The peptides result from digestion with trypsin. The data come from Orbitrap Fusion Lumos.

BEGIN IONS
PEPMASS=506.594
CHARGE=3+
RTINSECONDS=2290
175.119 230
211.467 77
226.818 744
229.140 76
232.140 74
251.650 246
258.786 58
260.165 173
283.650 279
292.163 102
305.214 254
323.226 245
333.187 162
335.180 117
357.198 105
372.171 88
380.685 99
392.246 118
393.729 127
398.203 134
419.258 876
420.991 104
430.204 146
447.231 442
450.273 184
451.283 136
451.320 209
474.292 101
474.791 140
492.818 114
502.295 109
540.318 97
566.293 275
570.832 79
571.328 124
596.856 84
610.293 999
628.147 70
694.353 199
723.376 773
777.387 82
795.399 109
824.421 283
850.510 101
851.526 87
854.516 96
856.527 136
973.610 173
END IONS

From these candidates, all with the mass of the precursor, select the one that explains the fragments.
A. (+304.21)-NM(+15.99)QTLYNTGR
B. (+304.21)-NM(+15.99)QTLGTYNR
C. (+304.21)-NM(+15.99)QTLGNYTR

It's A: (+304.21)-NM(+15.99)QTLYNTGR. Per candidate, the matched b and y ions number 11 for A, 8 for B and 8 for C.

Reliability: secure
Fragment matches: 175.119 y1, 232.140 y2, 333.187 y3, 447.231 y4, 610.293 y5, 723.376 y6, 824.421 y7, 419.258 b1, 566.293 b2, 694.353 b3, 795.399 b4, 430.204 y4-NH3, 502.295 b2-CH4SO, 777.387 b4-H2O, 305.214 cleaved tag